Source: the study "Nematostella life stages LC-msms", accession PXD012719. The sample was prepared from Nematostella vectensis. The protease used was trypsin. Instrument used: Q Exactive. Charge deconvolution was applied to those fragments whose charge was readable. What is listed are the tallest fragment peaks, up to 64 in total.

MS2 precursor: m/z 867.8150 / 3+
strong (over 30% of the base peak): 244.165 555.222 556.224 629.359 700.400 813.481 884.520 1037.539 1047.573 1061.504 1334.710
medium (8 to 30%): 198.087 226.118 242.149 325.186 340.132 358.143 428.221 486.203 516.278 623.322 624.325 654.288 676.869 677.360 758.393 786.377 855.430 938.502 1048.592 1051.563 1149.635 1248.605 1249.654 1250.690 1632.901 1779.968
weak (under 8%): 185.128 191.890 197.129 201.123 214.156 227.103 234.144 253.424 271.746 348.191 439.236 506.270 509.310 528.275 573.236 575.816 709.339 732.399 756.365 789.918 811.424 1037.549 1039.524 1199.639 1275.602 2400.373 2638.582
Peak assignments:
185.128 b2
244.165 y2
325.186 int(PQV)
348.191 int(YAL)
428.221 y4-NH3
509.310 b5
516.278 y5
629.359 y6
700.400 y7
813.481 y8
884.520 y9
1047.573 y10
1249.654 y12
Top hit: AIPQVNGPYVLSLTTYALALANSPK (confidence 90%)
Modifications: none
Error: +0.7 ppm
Share of listed intensity explained: 31%
Bonds covered: 10 of 24
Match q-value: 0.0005
Species: Nematostella vectensis
Measured neutral mass: 2600.423 Da
Residues whose order the peaks leave open: A1-I2, P3-V5, N6-L13, A21-S23, P24-K25